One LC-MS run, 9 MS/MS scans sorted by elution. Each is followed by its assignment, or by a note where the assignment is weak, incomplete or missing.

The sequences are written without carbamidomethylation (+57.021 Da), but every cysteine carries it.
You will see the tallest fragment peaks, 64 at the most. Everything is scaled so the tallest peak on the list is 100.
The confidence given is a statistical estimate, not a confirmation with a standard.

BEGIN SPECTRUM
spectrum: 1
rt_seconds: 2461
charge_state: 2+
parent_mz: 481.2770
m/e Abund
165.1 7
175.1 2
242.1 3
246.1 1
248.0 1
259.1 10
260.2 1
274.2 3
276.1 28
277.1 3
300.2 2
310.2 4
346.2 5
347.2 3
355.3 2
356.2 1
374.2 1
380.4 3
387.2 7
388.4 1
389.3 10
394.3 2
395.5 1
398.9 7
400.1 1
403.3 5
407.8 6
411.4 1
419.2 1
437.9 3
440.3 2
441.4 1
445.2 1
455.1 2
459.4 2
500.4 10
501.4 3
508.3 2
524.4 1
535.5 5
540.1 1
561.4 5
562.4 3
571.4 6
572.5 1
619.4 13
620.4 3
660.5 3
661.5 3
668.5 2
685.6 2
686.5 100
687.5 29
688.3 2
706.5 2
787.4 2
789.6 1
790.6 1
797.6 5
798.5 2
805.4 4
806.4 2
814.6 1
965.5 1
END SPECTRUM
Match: FQN[Deamidated]ALLVR
Certainty: probable, 90%
PTMs: deamidation on N3
Chemical formula: C44H72N12O12
Mass error: +0.2 ppm
Peak annotations:
686.5: y6+
687.5: y6+ M+1
276.1: b2+
259.1: b2-NH3+
500.4: y4+
387.2: y3+
571.4: y5+
407.8: y7++
274.2: y2+
501.4: y4+ M+1
660.5: a6+
175.1: y1+
572.5: y5+ M+1

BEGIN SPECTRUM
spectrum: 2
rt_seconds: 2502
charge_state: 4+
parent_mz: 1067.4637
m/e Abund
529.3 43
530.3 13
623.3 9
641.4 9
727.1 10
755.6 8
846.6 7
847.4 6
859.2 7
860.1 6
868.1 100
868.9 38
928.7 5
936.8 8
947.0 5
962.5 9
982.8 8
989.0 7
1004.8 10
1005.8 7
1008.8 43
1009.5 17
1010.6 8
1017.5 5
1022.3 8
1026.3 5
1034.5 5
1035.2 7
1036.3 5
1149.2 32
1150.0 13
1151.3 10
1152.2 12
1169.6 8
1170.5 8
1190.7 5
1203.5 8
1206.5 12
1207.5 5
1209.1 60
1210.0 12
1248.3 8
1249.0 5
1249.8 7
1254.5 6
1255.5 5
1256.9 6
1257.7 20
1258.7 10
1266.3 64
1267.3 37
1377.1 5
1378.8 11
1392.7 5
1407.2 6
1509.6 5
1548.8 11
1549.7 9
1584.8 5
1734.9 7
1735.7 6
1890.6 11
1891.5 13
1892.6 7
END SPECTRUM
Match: FSPATHPSEGLEEN[Deamidated]YCRNPDNDPQGPWCYTTDPEKR as its M+1 isotope
Certainty: favoured, 75%
Alternative assignments: FSPATHPSEGLEENYCRNPDNDPQ[Deamidated]GPWCYTTDPEKR as its M+1 isotope, outside chance, 10%
Protein match: Plasminogen (PLG, P00747)
Peak annotations for the first candidate:
868.1: y14++
1266.3: b22++
1209.1: b21++
529.3: y4+
1257.7: b22-H2O++
530.3: y4+ M+1
1152.2: b20++
1378.8: b24++
727.1: y11++
623.3: b6-H2O+
641.4: b6+
755.6: y12++
1169.6: y9+
1734.9: y14+
989.0: b17++
846.6: y7+
1735.7: y14+ M+1
1509.6: y12+

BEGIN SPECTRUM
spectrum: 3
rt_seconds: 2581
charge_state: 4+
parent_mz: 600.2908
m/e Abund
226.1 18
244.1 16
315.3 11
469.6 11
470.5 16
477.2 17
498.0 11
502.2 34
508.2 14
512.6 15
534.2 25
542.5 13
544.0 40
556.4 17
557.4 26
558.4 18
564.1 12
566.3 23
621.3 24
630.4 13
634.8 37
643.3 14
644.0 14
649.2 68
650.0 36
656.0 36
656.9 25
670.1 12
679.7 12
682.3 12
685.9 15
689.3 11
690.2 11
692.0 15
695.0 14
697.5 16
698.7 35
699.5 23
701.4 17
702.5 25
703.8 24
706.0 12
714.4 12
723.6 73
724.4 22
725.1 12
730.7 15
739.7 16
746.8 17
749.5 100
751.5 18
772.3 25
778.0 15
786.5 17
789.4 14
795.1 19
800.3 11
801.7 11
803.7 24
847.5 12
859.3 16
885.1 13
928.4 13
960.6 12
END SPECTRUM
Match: YKAAFTE[Dehydrated]CCQAADKAACLLPK
Certainty: favoured, 70%
Alternative assignments: YKAAFT[Dehydrated]ECCQAADKAACLLPK, outside chance, 15%
The fragments leave the site open.
Protein match: Albumin (ALB, P02768)
Peak annotations for the first candidate:
723.6: y13++
544.0: y10++
656.0: y17+++
557.4: b9++
772.3: y7+
621.3: b10++
803.7: y14++
701.4: y6+
470.5: y4+
244.1: y2+
643.3: y12++
630.4: y5+
885.1: b16++
682.3: b6+

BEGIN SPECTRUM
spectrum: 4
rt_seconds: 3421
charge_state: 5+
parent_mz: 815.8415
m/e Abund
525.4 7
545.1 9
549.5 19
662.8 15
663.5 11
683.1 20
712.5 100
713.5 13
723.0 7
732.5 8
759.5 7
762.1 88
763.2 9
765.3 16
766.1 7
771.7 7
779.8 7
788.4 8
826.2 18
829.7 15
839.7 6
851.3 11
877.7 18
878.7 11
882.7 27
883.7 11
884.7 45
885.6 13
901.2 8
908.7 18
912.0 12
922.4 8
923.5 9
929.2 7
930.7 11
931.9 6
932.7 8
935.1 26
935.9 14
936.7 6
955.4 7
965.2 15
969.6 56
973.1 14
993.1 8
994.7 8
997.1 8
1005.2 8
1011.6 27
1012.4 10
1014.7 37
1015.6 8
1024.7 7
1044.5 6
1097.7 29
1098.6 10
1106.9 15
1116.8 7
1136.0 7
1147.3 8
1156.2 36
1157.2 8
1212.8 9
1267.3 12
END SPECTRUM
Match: VTGWGNLKETWTANVGKGQPSVLQ[Deamidated]VVNLPIVERPVCK
Certainty: outside chance, 25%
Alternative assignments: VTGWGNLKETWTAN[Deamidated]VGKGQPSVLQVVNLPIVERPVCK, outside chance, 15%; VTGWGN[Deamidated]LKETWTANVGKGQPSVLQVVNLPIVERPVCK, outside chance, 15%; VTGWGNLKETWTANVGKGQPSVLQVVNLPIVERPVCK as its M+1 isotope, outside chance, 15%
Peak annotations for the first candidate:
712.5: y12++
762.1: y13++
884.7: b25+++
1014.7: b19++
1156.2: b22++
1097.7: y9+
549.5: y9++
829.7: b15++
1106.9: b21++
1098.6: y9+ M+1
1212.8: b23++
1147.3: b22-H2O++
932.7: y16++
788.4: y6+
1024.7: y18++
723.0: b13++

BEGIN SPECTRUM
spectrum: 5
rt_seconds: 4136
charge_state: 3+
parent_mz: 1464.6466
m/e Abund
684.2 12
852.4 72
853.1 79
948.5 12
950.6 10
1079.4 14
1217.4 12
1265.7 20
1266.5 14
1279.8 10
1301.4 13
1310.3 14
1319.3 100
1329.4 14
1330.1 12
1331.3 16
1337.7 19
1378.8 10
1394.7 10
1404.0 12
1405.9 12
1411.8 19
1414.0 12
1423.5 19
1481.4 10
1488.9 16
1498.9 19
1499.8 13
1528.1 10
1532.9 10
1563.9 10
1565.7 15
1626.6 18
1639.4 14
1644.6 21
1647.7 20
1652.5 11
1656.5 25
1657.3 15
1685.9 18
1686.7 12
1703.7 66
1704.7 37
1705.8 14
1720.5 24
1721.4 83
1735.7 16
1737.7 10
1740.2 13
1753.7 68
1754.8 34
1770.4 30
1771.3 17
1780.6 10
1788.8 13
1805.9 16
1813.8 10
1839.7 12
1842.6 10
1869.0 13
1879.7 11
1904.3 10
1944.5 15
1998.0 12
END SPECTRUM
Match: GFYPSDIAVEWESSGQPENNYN[Deamidated]TTPPMLDSDGSFFLYSK as its M+1 isotope
Certainty: favoured, 70%
Alternative assignments: GFYPSDIAVEWESSGQ[Deamidated]PENNYNTTPPMLDSDGSFFLYSK as its M+1 isotope, outside chance, 10%
Protein match: Immunoglobulin heavy constant gamma 3 (IGHG3, P01860)
Peak annotations for the first candidate:
1319.3: y23++
1721.4: y30++
852.4: y15++
1753.7: b16+
1703.7: y15+
1704.7: y15+ M+1
1754.8: b16+ M+1
1265.7: y11+ or b11+
1735.7: b16-H2O+
1079.4: b10+
1998.0: b36++
948.5: y8+
1563.9: y28++ or b28++
950.6: b9+
1394.7: b12+
1378.8: y12+

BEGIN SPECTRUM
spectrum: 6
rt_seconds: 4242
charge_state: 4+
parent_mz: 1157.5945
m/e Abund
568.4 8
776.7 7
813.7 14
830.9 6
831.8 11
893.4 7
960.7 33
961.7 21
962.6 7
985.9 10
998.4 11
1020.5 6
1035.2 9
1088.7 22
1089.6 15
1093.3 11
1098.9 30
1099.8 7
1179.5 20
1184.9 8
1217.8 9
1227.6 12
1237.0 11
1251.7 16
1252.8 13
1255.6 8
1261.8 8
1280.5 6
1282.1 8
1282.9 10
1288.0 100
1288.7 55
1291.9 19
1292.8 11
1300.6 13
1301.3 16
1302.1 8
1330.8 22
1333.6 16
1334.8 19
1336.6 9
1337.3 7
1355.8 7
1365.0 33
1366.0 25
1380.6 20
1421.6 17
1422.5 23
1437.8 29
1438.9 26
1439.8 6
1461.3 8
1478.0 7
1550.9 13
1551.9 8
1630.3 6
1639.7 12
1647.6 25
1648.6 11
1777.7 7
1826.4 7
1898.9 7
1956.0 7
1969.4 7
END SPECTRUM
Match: VFDEFKPLVEEPQNLIKQN[Deamidated]CELFEQ[Deamidated]LGEYKFQNALLVR
Certainty: outside chance, 30%
Alternative assignments: VFDEFKPLVEEPQNLIKQN[Deamidated]CELFEQLGEYKFQN[Deamidated]ALLVR, outside chance, 25%; VFDEFKPLVEEPQNLIKQN[Deamidated]CELFEQLGEYKFQ[Deamidated]NALLVR, outside chance, 15%; VFDEFKPLVEEPQNLIKQNCELFEQ[Deamidated]LGEYKFQNALLVR as its M+1 isotope, outside chance, 10%
Peak annotations for the first candidate:
1288.0: y32+++
1365.0: y22++
960.7: y8+
1098.9: y27+++
1437.8: y12+
1438.9: y12+ M+1
1647.6: y27++
1330.8: y33+++
1088.7: y9+
961.7: y8+ M+1
1380.6: y11+
1421.6: y23++
1251.7: y10+
1333.6: b11+
1301.3: y21++
1089.6: y9+ M+1
813.7: y7+
1252.8: y10+ M+1
1550.9: y13+
1237.0: y20++
985.9: y24+++
1035.2: y17++
1336.6: b22++
1461.3: y36+++
1551.9: y13+ M+1
893.4: b15++
1956.0: y16+
1826.4: y30++
1280.5: b21++

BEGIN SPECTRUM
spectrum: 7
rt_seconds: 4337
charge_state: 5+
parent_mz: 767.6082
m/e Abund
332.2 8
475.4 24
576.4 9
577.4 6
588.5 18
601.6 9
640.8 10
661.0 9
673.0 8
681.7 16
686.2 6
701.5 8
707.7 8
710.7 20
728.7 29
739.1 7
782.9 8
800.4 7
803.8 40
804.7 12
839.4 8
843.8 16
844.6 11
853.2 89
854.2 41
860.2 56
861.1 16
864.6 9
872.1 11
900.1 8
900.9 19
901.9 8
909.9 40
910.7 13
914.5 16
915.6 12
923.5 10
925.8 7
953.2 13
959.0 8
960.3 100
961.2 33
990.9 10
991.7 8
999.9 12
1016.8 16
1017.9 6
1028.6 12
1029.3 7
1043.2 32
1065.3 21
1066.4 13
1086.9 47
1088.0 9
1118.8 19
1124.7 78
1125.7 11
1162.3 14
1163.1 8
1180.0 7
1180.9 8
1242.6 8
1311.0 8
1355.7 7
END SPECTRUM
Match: HVIILMTDGLHNMGGDPITVIDEIRDLLYIGKDR as its M+1 isotope
Certainty: favoured, 70%
Alternative assignments: HVIILMTDGLHN[Deamidated]MGGDPITVIDEIRDLLYIGKDR, outside chance, 10%
Either deamidation, or the instrument picked a heavier isotope.
Protein match: Complement factor B (CFB, P00751)
Peak annotations for the first candidate:
960.3: y16++
853.2: b16++
860.2: y14++
1086.9: y29+++
909.9: y15++
803.8: y13++
1043.2: y28+++
475.4: y4+
1065.3: y18++
710.7: y18+++
588.5: y5+
1016.8: y17++
914.5: y24+++ or b25+++
681.7: y11++
1162.3: y31+++
1028.6: b28+++
990.9: b27+++
923.5: b8+
601.6: b17+++
864.6: y7+
576.4: b5+
332.2: b3-H2O+
1163.1: b22-H2O++
1180.0: y21++

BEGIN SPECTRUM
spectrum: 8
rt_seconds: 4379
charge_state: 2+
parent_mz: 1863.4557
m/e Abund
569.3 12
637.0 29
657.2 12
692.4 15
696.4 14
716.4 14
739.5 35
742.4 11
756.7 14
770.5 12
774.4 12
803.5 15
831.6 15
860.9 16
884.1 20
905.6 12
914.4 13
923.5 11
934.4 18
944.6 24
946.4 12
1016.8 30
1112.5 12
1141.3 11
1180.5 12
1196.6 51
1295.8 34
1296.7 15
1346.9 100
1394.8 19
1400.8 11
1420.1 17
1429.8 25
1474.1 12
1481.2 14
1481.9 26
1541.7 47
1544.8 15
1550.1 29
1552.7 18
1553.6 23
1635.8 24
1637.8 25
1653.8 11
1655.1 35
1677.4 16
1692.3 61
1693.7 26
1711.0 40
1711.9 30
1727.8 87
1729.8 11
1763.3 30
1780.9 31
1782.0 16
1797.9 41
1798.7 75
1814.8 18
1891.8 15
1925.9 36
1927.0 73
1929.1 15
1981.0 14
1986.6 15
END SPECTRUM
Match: TVAAPSVFIFPPSDEQLKSGTASVVCLLNNFYPR as its M+1 isotope
Certainty: secure, 98%
PTMs: only the fixed ones
Chemical formula: C170H262N42O50S
Peak annotations:
1346.9: y24++
1727.8: y31++ or b32++
1692.3: y30++
1196.6: y9+
1797.9: y16+
1711.0: y15+
1925.9: y17+
1295.8: y10+
1711.9: y15+ M+1
1763.3: y32++
1481.9: y12+
1429.8: b14+
1394.8: y11+
1552.7: y13+
696.4: y5+
905.6: y7-H2O+
1112.5: b11-H2O+
1653.8: y14+
923.5: y7+

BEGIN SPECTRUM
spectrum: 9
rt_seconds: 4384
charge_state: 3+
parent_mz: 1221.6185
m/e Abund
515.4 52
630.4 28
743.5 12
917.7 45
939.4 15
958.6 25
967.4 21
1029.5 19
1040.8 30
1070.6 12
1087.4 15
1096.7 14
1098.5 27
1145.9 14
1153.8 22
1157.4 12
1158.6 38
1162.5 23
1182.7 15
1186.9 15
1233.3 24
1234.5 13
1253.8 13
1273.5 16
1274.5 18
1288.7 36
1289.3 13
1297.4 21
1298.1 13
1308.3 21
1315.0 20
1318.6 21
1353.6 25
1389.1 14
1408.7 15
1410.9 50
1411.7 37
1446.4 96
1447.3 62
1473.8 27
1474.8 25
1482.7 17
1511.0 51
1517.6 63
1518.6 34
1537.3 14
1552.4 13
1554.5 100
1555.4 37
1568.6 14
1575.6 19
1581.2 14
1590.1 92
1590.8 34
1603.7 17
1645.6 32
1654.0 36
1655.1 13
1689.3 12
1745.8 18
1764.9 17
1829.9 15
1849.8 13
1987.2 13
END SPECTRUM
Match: GSLVQASEANLQAAQDFVRGFSLDEATNLN[Deamidated]GGLLR
Certainty: probable, 95%
PTMs: deamidation on N30
Chemical formula: C157H252N46O55
Mass error: +0.0 ppm
Protein match: Inter-alpha-trypsin inhibitor heavy chain H1 (ITIH1, P19827)
Peak annotations:
1554.5: y29++
1446.4: y27++
1590.1: y30++
1517.6: b29++
515.4: y5+
1511.0: y28++
1410.9: y26++
917.7: y17++
1158.6: y11+
1654.0: y31++
1040.8: y19++
630.4: y6+
1098.5: y20++
1473.8: y14+
1474.8: y14+ M+1
1353.6: b26++ or y25++
958.6: y9+
1233.3: y23++
1162.5: y21++
967.4: y18++
1297.4: y24++
1029.5: y10+
1603.7: b31++
1273.5: y12+
939.4: b10-H2O+
1829.9: b18+
1186.9: b23-H2O++
743.5: y7+
1070.6: b11+

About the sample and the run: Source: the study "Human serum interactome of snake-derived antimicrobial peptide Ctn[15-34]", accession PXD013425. Species of origin: Homo sapiens. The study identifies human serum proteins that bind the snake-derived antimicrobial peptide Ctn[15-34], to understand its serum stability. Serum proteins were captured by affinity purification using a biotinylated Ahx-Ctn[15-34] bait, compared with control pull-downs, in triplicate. Enzyme used for proteolysis: trypsin. Acquisition: CID on LTQ Orbitrap Velos. Fragments were measured at unit resolution, so match them within 0.5 m/z.